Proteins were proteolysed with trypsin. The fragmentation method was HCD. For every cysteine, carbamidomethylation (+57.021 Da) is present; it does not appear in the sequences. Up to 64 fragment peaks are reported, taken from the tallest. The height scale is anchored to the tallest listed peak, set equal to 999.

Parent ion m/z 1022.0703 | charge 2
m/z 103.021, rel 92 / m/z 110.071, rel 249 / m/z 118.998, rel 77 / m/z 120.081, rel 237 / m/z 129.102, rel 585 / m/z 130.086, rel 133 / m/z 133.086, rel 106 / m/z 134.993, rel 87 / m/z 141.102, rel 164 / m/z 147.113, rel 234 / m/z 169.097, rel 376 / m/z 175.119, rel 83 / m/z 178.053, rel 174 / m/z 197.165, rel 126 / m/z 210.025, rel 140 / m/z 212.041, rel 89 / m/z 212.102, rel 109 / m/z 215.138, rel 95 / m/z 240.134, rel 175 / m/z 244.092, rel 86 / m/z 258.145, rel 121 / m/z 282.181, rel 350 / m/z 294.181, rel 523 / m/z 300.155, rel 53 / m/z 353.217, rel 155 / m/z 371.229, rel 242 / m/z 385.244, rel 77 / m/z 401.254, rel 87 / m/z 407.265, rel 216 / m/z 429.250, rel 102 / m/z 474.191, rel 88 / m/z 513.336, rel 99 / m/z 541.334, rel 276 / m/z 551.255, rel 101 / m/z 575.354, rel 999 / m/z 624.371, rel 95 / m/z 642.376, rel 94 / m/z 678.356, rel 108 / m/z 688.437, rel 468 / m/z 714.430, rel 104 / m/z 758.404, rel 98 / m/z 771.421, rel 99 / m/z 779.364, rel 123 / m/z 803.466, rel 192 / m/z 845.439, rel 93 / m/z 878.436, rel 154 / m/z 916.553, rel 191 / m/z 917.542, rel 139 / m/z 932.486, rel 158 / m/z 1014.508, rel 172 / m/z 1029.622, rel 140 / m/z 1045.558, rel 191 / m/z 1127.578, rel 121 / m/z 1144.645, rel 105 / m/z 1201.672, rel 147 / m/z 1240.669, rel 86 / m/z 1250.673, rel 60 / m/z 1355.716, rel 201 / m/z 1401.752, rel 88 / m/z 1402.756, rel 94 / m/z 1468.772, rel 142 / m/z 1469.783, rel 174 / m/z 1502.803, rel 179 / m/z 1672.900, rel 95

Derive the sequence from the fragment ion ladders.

The precursor has m/z 1022.0703 and charge 2+, which gives a neutral mass of 2042.126 Da.

The y series is read from the C-terminus and starts from water plus a proton (19.018):
y1 147.113: +128.095 = K
y2 294.181: +147.068 = F
y3 407.265: +113.084 = L/I
y5 575.354: +168.089 = a gap that may be A + P (this step gives no order)
y6 688.437: +113.083 = L/I
y7 803.466: +115.029 = D
y8 916.553: +113.087 = L/I
y9 1029.622: +113.069 = L/I
y10 1144.645: +115.023 = D
y12 1401.752: +257.107 = a gap that may be A + W, or E + Q (this step gives no order)
y13 1502.803: +101.051 = T
y15 1672.900: +170.097 = a gap that may be A + V, or G + L/I (this step gives no order)
Subtract the last y ion from the whole peptide (MH+): 370.23 = a gap that this step does not resolve

b ladder, starting at 1.007 for a proton, read from the N-terminus:
b2 258.145: +257.138 = a gap that may be E + K, or R + T (this step gives no order)
b3 371.229: +113.084 = L/I
b5 541.334: +170.105 = a gap that may be A + V, or G + L/I (this step gives no order)
b6 642.376: +101.042 = T
b7 771.421: +129.045 = E
b9 1014.508: +243.087 = a gap that may be D + Q, or E + N, or G + W (this step gives no order)
b10 1127.578: +113.070 = L/I
b11 1240.669: +113.091 = L/I
b13 1468.772: +228.103 = a gap that may be D + L/I, or E + V, or M + P, or N + N (this step gives no order)

Given the precursor mass, the b ion at 771.421 and the y ion at 1144.645 break bonds that are 128.07 apart: Q

Sequence with mass gaps: (257.138 Da)L(170.105 Da)TEQDLLDL(168.089 Da)LFK. Any L could be I.

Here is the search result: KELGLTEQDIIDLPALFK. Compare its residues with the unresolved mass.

257.138 = KE (calculated 257.138)
170.105 = GL (calculated 170.106)
168.089 = PA (calculated 168.090)
Whole peptide: calculated 2042.130 Da, measured 2042.126.

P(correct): 99%
Identified fragments: 120.081 -> imm(F); 129.102 -> y1-H2O; 130.086 -> y1-NH3; 141.102 -> int(PA-CO); 147.113 -> y1; 169.097 -> int(PA); 215.138 -> int(LT); 240.134 -> b2-H2O; 244.092 -> int(QD); 258.145 -> b2; 282.181 -> int(LPA); 294.181 -> y2; 300.155 -> int(ELG); 353.217 -> b3-H2O; 371.229 -> b3; 385.244 -> int(LGLT); 407.265 -> y3; 429.250 -> int(PALF); 513.336 -> a5; 541.334 -> b5; 575.354 -> y5; 624.371 -> b6-H2O; 642.376 -> b6; 678.356 -> b12 2+; 688.437 -> y6; 771.421 -> b7; 803.466 -> y7; 916.553 -> y8; 1014.508 -> b9; 1029.622 -> y9; 1127.578 -> b10; 1144.645 -> y10; 1240.669 -> b11; 1355.716 -> b12; 1401.752 -> y12; 1402.756 -> y12 13C; 1468.772 -> b13; 1469.783 -> b13 13C; 1502.803 -> y13; 1672.900 -> y15